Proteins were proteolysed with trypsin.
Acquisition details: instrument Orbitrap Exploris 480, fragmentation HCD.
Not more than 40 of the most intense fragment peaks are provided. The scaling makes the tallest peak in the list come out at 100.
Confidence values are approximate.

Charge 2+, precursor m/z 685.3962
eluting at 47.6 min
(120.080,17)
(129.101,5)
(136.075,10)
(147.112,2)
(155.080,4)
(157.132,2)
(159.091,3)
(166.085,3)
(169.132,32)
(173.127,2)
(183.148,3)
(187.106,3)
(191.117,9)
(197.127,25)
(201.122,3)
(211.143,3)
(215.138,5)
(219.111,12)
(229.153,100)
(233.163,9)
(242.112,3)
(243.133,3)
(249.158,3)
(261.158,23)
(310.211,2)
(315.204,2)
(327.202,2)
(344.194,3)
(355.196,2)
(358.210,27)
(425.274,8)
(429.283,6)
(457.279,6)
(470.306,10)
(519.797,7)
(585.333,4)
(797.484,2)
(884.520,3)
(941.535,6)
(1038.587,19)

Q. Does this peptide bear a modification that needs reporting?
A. No.

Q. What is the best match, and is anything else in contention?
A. AFLPGSLVDVRPV, probability 0.99

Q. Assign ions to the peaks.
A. immonium F (120.080), a2 (191.117), y2-H2O (197.127), y2 (215.138), b2 (219.111), int. PGS (242.112), int. LPGS (355.196), int. FLP (358.210), y4 (470.306), y10²⁺ (519.797), y5 (585.333), y7 (797.484), y8 (884.520), y9 (941.535), y10 (1038.587)

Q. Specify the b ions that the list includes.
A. b2.